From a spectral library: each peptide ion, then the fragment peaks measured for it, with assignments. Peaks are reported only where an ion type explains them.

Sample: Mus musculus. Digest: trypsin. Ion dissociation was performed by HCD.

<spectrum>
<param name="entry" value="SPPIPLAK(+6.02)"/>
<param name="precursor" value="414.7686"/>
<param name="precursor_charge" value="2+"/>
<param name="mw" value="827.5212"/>
<peaks>
<p peak_mz="135.122" rel="125" annotation="y1-H2O"/>
<p peak_mz="136.106" rel="52" annotation="y1-NH3"/>
<p peak_mz="153.133" rel="115" annotation="y1"/>
<p peak_mz="157.097" rel="941" annotation="a2"/>
<p peak_mz="157.133" rel="400" annotation="LA-CO internal"/>
<p peak_mz="183.149" rel="170" annotation="PI-CO internal"/>
<p peak_mz="185.092" rel="234" annotation="b2"/>
<p peak_mz="185.128" rel="290" annotation="LA internal"/>
<p peak_mz="211.144" rel="162" annotation="PI internal"/>
<p peak_mz="224.170" rel="156" annotation="y2"/>
<p peak_mz="282.181" rel="159" annotation="PLA internal"/>
<p peak_mz="308.196" rel="65" annotation="PPI internal"/>
<p peak_mz="371.251" rel="208" annotation="y7 2+"/>
<p peak_mz="434.306" rel="999" annotation="y4"/>
<p peak_mz="492.317" rel="61" annotation="PIPLA internal"/>
<p peak_mz="644.443" rel="481" annotation="y6"/>
</peaks>
</spectrum>
Chance of being right: 0.99